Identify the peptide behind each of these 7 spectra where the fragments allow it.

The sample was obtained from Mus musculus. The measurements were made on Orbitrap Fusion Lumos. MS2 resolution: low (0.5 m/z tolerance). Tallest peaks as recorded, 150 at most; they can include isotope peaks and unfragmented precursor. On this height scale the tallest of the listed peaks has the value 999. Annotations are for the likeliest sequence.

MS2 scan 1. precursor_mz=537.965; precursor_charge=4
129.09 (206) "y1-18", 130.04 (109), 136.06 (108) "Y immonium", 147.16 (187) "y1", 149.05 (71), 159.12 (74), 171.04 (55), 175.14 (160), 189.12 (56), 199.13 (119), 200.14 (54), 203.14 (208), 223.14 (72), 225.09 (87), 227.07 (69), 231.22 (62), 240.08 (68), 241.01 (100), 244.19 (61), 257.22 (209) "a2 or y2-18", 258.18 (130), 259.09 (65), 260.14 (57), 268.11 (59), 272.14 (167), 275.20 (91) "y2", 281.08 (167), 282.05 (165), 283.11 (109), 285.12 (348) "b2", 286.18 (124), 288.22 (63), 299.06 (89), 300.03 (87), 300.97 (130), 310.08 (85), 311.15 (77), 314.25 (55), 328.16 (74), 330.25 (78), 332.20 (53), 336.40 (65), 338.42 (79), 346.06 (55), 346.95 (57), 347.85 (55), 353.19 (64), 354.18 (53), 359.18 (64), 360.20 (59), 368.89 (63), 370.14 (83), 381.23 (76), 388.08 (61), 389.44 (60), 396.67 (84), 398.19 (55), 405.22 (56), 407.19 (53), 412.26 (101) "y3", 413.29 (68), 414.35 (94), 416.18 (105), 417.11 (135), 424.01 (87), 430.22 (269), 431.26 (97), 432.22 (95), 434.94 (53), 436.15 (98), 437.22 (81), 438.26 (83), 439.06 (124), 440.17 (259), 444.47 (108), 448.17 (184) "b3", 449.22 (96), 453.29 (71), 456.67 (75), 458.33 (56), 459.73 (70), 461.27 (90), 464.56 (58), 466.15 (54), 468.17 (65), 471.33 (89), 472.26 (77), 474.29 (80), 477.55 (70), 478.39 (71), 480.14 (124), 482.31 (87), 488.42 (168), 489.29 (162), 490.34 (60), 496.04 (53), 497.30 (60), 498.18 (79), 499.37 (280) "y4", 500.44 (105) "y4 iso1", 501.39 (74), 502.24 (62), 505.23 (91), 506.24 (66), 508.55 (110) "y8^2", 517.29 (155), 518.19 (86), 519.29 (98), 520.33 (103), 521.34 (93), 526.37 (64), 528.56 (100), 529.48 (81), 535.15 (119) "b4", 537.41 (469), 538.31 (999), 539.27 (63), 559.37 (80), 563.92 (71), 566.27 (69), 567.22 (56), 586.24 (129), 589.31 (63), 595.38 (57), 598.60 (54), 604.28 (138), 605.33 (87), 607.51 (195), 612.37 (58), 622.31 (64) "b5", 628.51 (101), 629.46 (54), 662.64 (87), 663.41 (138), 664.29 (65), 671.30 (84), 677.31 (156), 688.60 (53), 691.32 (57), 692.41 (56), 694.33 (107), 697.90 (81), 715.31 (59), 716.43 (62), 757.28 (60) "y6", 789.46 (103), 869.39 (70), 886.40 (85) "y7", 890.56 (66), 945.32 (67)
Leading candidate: HFYSSSES[Phospho]EEEEESHKK
Confidence in the match: tentative
Other candidates: HFYSSS[Phospho]ESEEEEESHKK (speculative); HFYSSSESEEEEES[Phospho]HKK (speculative); HFYSS[Phospho]SESEEEEESHKK (speculative)
Same sequence; the site is what is uncertain.
Protein match: SH3-containing GRB2-like protein 3-interacting protein 1 (Sgip1, Q8VD37)
Location: 100-116

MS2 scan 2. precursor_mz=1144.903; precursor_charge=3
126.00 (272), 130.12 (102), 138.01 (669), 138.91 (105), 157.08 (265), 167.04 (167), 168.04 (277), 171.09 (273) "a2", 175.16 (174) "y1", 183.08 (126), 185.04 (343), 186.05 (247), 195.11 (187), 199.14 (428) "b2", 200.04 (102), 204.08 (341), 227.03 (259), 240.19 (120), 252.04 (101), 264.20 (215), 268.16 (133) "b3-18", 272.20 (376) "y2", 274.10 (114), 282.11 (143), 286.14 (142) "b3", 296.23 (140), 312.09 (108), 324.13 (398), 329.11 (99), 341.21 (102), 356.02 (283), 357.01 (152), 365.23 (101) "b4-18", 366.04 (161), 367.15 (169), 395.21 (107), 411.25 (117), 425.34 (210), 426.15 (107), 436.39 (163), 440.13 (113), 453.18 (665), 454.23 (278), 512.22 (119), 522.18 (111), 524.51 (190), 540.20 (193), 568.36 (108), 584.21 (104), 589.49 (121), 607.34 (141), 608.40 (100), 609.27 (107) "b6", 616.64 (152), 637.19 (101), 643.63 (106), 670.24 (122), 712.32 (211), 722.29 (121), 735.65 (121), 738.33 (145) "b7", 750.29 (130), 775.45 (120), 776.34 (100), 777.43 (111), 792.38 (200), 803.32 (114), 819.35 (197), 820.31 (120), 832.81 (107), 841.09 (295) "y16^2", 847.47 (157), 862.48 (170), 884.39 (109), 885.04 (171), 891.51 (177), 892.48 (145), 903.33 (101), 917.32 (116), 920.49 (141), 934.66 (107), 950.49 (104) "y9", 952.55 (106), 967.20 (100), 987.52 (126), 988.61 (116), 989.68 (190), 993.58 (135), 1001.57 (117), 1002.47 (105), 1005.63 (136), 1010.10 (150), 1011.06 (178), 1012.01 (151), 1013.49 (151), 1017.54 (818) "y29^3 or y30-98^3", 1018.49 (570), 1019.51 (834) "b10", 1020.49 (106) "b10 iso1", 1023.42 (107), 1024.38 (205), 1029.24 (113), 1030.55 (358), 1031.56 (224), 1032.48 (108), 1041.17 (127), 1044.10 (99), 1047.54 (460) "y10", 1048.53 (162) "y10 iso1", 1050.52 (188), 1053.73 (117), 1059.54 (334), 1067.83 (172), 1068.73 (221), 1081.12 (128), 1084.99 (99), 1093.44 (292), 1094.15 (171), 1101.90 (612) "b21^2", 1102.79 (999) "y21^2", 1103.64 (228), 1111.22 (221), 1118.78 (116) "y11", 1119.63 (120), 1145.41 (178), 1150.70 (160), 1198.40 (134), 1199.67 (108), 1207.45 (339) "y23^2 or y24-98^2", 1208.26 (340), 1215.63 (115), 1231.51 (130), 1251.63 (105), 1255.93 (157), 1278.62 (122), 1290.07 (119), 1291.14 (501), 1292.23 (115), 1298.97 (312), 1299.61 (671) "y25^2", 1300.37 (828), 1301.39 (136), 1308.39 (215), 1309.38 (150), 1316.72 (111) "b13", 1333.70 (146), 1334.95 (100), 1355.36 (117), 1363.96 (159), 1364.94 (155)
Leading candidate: TPSPPEEPSPLPSPTAS[Phospho]PNHTLAPASPAPVRPR
Confidence in the match: tentative
Other candidates: TPSPPEEPS[Phospho]PLPSPTASPNHTLAPASPAPVRPR (speculative); TPSPPEEPSPLPSPT[Phospho]ASPNHTLAPASPAPVRPR (speculative); TPSPPEEPSPLPS[Phospho]PTASPNHTLAPASPAPVRPR (speculative)
Same sequence; the site is what is uncertain.
Protein match: Amphiphysin (Amph, Q7TQF7)
Location: 260-292

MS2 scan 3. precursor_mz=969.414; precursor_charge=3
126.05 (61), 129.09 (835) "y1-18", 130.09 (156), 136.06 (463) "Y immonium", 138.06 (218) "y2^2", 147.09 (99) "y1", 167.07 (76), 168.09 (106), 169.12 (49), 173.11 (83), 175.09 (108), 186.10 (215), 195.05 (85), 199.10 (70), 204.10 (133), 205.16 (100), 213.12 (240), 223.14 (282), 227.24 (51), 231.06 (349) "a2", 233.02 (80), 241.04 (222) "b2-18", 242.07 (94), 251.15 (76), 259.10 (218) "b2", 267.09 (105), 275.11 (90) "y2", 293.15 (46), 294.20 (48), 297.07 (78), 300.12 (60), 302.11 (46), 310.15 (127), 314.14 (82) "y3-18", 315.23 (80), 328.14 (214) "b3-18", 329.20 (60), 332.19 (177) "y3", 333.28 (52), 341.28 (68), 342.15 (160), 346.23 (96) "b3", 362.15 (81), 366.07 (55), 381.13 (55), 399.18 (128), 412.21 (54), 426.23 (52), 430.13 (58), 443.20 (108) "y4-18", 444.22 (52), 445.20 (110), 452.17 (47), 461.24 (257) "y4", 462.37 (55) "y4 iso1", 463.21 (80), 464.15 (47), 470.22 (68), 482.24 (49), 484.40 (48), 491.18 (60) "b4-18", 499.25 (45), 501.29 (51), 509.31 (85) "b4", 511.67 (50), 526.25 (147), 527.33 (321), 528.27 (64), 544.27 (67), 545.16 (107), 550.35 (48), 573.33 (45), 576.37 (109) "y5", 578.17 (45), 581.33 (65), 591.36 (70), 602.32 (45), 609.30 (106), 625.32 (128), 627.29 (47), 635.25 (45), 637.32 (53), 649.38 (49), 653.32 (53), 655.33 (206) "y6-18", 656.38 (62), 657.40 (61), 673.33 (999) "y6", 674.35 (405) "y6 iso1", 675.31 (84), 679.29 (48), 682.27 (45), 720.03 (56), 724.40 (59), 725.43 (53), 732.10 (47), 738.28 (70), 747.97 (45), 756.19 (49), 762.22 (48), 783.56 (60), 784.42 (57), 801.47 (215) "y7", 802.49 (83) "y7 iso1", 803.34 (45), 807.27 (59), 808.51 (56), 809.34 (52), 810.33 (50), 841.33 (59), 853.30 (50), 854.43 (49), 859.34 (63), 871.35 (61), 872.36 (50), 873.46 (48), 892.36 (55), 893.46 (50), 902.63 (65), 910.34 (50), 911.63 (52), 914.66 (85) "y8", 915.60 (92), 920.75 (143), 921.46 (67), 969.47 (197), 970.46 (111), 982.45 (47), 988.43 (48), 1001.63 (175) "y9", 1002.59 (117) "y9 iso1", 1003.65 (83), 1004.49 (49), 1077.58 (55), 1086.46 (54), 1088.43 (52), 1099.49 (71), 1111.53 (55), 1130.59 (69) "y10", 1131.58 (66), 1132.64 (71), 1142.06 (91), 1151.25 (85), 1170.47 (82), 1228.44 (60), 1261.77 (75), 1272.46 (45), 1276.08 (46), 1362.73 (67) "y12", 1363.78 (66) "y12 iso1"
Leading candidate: EESYESSGEHES[Phospho]LTMESLKPDEGKK
Confidence in the match: fair
Other candidates: EESYES[Phospho]SGEHESLTMESLKPDEGKK (speculative); EESYESS[Phospho]GEHESLTMESLKPDEGKK (speculative); EESYESSGEHESLT[Phospho]MESLKPDEGKK (speculative)
Same sequence; the site is what is uncertain.
Protein match: Microtubule-associated protein 2 (Map2, P20357)
Location: 1134-1158

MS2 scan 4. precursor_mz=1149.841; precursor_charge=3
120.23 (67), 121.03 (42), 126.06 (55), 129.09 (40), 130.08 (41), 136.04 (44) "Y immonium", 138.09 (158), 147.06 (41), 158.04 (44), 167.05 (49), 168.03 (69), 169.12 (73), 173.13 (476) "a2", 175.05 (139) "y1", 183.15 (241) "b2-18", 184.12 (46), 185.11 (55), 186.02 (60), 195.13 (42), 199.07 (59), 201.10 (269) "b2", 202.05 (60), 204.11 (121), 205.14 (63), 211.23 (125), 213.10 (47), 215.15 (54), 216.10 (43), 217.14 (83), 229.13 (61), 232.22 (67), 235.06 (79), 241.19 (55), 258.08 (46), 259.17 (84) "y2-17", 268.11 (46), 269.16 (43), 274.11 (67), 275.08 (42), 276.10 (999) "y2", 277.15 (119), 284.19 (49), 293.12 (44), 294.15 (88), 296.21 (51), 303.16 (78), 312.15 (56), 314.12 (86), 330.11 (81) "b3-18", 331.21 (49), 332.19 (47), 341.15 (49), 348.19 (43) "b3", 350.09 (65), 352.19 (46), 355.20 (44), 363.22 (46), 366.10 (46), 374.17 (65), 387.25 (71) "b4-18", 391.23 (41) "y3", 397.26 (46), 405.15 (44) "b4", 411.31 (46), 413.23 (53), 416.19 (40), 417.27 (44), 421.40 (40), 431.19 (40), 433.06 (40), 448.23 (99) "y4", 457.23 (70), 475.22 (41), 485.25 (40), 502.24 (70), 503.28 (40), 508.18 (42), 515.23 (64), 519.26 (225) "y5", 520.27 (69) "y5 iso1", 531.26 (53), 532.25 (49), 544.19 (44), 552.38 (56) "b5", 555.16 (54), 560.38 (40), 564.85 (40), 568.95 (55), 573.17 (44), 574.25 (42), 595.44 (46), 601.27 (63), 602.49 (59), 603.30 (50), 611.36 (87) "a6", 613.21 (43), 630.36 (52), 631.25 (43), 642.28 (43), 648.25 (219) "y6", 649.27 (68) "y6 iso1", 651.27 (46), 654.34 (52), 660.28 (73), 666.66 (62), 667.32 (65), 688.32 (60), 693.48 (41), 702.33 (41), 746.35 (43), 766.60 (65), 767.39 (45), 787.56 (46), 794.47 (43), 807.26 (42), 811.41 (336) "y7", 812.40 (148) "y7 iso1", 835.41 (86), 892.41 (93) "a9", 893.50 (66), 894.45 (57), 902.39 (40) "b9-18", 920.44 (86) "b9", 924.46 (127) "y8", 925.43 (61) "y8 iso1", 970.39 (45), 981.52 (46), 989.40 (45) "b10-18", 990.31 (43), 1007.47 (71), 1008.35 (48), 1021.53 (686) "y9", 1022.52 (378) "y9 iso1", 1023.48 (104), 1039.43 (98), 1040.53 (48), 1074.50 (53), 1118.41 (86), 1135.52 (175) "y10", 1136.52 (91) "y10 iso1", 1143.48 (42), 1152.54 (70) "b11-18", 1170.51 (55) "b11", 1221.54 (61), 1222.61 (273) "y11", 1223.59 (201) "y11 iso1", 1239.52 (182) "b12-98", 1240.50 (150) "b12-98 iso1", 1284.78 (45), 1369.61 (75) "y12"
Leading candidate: SLFGFSGSHSYS[Phospho]PITVESDFSNPLYEAGDTR
Confidence in the match: tentative
Other candidates: SLFGFSGSHSYSPITVES[Phospho]DFSNPLYEAGDTR (speculative); SLFGFSGSHSYSPIT[Phospho]VESDFSNPLYEAGDTR (speculative)
Same sequence; the site is what is uncertain.
Protein match: Seizure 6-like protein 2 (Sez6l2, Q4V9Z5)
Location: 874-904

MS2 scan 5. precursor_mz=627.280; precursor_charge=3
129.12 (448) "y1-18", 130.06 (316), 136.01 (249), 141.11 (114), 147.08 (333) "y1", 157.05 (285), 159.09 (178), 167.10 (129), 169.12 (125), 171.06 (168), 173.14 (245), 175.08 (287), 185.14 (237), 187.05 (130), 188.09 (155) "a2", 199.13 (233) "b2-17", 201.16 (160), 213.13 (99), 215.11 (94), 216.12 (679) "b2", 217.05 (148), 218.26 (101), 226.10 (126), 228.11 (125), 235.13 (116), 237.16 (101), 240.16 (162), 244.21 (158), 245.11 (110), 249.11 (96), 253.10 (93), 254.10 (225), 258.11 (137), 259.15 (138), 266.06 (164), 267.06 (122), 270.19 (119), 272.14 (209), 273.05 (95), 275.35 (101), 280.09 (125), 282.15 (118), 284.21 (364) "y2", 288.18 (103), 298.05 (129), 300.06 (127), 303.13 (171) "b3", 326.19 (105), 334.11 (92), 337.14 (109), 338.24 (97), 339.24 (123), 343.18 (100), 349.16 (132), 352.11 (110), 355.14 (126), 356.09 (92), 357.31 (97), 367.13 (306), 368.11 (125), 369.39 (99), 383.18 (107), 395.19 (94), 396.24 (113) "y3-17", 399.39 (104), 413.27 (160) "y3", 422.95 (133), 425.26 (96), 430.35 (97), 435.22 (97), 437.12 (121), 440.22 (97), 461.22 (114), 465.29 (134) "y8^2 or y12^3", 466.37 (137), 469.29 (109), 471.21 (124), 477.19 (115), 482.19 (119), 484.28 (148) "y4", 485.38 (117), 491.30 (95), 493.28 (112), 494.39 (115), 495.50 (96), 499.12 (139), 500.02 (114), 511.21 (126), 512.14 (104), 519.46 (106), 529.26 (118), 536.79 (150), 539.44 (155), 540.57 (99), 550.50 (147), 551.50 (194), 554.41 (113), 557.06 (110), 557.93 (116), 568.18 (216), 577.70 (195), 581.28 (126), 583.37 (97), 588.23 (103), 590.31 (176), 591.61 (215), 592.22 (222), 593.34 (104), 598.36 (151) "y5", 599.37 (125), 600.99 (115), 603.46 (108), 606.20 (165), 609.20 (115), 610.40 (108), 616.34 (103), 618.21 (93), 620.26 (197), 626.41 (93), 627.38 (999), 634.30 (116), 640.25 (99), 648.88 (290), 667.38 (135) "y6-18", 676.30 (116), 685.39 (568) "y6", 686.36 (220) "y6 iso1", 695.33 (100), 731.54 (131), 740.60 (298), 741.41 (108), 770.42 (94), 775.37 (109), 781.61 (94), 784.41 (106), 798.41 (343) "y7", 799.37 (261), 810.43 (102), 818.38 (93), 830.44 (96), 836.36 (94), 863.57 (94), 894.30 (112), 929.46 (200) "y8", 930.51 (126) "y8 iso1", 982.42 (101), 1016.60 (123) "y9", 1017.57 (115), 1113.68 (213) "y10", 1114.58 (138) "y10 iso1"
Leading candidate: TNSPSIS[Phospho]PSMLSNAEHK
Confidence in the match: tentative
Other candidates: TNSPS[Phospho]ISPSMLSNAEHK (speculative); TNS[Phospho]PSISPSMLSNAEHK (speculative)
Same sequence; the site is what is uncertain.
Protein match: Ataxin-2 (Atxn2, O70305)
Location: 830-846

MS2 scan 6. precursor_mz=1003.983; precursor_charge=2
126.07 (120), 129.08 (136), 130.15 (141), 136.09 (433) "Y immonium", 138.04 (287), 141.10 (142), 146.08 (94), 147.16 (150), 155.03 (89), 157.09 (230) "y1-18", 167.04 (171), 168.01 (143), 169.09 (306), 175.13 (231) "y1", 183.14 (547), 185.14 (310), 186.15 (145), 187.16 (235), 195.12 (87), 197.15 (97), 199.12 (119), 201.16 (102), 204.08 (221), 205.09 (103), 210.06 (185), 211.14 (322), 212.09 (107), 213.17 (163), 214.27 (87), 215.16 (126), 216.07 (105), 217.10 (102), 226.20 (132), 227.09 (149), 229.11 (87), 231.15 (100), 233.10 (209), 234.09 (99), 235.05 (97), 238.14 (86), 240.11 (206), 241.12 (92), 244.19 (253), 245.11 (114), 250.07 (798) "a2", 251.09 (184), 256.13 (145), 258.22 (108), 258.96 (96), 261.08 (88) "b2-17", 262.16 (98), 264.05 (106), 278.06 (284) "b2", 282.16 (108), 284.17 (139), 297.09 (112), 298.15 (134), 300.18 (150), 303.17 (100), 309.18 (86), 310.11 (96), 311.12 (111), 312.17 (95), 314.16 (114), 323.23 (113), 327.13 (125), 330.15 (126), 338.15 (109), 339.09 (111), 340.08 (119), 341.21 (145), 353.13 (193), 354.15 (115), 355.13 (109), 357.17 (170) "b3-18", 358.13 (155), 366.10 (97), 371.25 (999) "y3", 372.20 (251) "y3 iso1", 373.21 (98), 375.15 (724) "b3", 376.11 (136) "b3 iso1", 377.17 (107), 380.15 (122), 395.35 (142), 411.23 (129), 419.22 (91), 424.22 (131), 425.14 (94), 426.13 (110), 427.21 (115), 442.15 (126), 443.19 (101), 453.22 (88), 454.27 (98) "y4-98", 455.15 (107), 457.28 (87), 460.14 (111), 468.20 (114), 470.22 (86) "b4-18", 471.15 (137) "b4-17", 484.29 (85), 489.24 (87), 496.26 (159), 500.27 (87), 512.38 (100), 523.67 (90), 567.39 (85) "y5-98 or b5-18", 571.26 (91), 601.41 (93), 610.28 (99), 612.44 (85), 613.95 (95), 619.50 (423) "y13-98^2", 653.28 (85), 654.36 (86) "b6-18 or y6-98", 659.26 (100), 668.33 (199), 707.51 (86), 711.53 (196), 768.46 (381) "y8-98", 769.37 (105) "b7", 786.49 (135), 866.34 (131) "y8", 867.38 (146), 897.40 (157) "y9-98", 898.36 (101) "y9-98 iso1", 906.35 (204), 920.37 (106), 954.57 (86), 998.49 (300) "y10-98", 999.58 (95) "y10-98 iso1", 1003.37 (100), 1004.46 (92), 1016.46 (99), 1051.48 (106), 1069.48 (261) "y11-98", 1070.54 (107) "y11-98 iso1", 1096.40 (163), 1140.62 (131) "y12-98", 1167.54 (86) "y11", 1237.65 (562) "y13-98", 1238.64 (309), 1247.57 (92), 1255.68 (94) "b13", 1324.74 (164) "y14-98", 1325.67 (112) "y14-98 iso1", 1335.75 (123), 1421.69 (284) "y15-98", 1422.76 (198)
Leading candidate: NYPLPSPAATEGGSLT[Phospho]PVR
Confidence in the match: good
Protein match: Regulatory-associated protein of mTOR (Rptor, Q8K4Q0)
Location: 691-709
Order not shown by the fragments: N1-Y2, L4-P7, A9-E11, S14-T16, P17-V18

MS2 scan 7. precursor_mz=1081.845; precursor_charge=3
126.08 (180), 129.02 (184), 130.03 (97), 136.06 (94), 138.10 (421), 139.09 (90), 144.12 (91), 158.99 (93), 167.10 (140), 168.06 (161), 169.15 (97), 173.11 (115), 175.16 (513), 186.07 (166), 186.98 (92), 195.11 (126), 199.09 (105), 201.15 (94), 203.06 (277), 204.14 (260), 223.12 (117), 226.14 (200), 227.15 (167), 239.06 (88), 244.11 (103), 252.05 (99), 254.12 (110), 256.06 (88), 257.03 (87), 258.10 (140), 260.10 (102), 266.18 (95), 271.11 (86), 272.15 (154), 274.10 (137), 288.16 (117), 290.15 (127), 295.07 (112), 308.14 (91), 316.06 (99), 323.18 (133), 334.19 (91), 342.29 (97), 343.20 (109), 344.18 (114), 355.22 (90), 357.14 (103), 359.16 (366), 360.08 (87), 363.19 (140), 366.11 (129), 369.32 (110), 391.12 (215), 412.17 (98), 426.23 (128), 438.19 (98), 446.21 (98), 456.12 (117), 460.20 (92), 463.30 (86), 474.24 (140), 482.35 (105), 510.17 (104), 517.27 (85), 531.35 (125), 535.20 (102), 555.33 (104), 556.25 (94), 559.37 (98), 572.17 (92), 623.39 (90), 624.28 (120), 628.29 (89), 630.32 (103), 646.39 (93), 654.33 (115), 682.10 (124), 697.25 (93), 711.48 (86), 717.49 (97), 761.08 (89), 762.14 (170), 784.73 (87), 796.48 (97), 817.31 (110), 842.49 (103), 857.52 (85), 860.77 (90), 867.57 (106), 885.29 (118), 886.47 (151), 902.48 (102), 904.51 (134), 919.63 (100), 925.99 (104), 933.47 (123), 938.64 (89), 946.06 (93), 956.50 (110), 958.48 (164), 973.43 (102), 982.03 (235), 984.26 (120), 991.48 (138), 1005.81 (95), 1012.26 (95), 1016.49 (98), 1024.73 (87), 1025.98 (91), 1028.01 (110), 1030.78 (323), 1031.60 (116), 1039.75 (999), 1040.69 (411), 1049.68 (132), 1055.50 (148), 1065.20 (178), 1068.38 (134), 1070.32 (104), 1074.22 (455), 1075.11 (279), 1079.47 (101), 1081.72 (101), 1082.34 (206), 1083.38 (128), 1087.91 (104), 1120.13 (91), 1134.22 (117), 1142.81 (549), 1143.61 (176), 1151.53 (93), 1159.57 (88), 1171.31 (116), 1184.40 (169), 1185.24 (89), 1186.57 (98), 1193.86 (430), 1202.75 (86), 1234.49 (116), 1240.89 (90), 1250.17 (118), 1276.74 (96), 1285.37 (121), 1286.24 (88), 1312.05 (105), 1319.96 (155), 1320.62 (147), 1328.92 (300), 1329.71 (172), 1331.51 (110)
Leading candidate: no peptide assigned